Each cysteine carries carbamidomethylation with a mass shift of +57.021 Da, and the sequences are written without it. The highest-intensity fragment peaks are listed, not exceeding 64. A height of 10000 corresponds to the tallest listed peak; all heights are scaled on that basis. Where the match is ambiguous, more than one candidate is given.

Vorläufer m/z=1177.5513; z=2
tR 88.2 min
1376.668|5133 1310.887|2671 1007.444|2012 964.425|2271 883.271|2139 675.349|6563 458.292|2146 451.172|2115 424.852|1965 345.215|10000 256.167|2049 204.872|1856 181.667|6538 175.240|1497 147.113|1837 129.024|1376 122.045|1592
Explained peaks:
- y1, 147.113
- b3, 256.167
- y3, 345.215
- y4, 458.292
- y6, 675.349
- y13, 1376.668
Leading candidate: AAICEQGTFGGTCLNVGCIPTK
Estimated confidence: 90%
PTMs: only the fixed ones | Molecular formula: C98H160N28O33S3 | Theoretical neutral mass: 2353.0865 Da | Matched intensity: 52% | Order not fixed by the main ion series: A1-I3, C4-F9, G10-V16, G17-C18, P20-T21

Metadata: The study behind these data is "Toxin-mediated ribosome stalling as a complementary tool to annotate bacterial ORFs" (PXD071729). Sample: Mycobacterium tuberculosis H37Rv. Protease used: trypsin. The data come from Orbitrap Eclipse.